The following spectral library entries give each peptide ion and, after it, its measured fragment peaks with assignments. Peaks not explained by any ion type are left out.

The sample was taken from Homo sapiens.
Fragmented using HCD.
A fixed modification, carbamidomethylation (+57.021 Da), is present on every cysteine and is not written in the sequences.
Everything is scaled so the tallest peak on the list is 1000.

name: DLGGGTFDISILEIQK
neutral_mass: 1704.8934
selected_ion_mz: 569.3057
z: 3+
peak_mz: [120.08,129.10,130.09,147.11,199.18,201.12,215.14,227.18,229.12,242.15,243.13,257.16,258.14,273.12,275.17,286.14,356.22,388.26,443.25,483.22,499.29,501.23,517.30,630.29,630.38,648.30,743.47,745.32,763.33,830.50,943.58,963.45,1058.60,1205.68]
intensity: [272,84,29,92,32,1000,25,28,190,89,134,106,169,69,125,26,84,242,112,92,35,70,263,89,617,76,230,65,109,484,108,26,97,66]
ann: ["imm(F)","y1-H2O","y1-NH3","y1","internal-IL-CO","a2","internal-LE-CO","internal-IL","b2","internal-IQ","internal-LE","y2-H2O","a3","internal-GGGT","y2","b3","internal-ILE","y3","internal-SILE","b6-H2O","y4-H2O","b6","y4","b7-H2O","y5","b7","y6","b8-H2O","b8","y7","y8","b10","y9","y10"]
How sure: very strong, 99%

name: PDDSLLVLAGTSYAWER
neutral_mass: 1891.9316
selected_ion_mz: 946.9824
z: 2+
peak_mz: [136.08,173.13,175.12,185.09,201.13,213.09,328.12,397.14,415.15,490.24,500.24,510.22,528.24,561.28,613.33,623.31,641.32,724.34,912.43,969.45,1040.49,1153.57,1252.65,1365.74]
intensity: [128,77,316,61,81,134,1000,126,236,72,447,258,68,109,247,97,400,92,91,786,677,647,537,127]
ann: ["imm(Y)","internal-SL-CO","y1","a2","internal-SL","b2","b3","b4-H2O","b4","y3","a5","b5-H2O","b5","y4","a6","b6-H2O","b6","y5","y7","y8","y9","y10","y11","y12"]
How sure: very strong, 99%